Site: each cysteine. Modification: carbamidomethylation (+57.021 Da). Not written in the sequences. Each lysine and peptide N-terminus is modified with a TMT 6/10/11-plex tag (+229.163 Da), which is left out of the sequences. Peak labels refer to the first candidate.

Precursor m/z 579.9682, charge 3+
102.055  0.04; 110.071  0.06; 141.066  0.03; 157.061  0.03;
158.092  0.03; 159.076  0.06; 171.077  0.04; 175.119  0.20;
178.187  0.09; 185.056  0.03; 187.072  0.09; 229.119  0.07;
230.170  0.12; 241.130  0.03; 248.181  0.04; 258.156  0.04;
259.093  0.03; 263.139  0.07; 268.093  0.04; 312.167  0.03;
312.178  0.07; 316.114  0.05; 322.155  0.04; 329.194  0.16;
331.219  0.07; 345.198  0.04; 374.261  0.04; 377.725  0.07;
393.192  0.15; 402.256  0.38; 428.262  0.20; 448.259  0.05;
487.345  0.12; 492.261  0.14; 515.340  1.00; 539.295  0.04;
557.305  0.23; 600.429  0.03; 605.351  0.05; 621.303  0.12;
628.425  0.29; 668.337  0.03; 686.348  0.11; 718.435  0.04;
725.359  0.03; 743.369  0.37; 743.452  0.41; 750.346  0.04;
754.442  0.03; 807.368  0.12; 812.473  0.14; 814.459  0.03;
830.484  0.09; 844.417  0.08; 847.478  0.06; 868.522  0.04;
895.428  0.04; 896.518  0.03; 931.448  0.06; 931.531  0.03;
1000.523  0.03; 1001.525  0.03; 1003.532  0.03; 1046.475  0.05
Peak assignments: 515.340 b3, 743.452 b5, 402.256 b2, 743.369 y7-64, 628.425 b4, 557.305 y5-64, 428.262 y4-64, 175.119 y1, 329.194 y3-64, 393.192 y3, 492.261 y4, 812.473 b6-18, 807.368 y7, 621.303 y5, 230.170 cleaved tag, 487.345 a3, 686.348 y6-64, 830.484 b6, 187.072 int. GE, 844.417 y8-64, 331.219 b1, 229.119 int. IN[Deamidated], 931.448 y9-64, 159.076 int. TG, 1046.475 y10-64, 316.114 int. GEE, 750.346 y6, 374.261 a2, 322.155 y2, 258.156 y2-64, 102.055 E immonium, 600.429 a4, 158.092 y1-17, 259.093 int. EE, 931.531 b7, 141.066 int. TG-18
Proposed peptide: TALIN[Deamidated]STGEEVAM[Oxidation]R
ID confidence: 99%
Modifications: deamidation on N5 and oxidation on M13
Elemental formula: C69[13C]4H125N18[15N]O27S
Calculated mass: 1736.8818 Da
Precursor mass error: +0.6 ppm
Share of listed intensity explained: 82%
From protein: Prelamin-A/C (LMNA, P02545)
Neutral mass: 1736.883 Da
Order not shown by the fragments: none

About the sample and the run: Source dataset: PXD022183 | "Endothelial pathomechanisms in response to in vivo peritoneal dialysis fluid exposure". The sample was taken from Homo sapiens. The proteins underwent trypsin digestion. These are HCD spectra acquired on Q Exactive.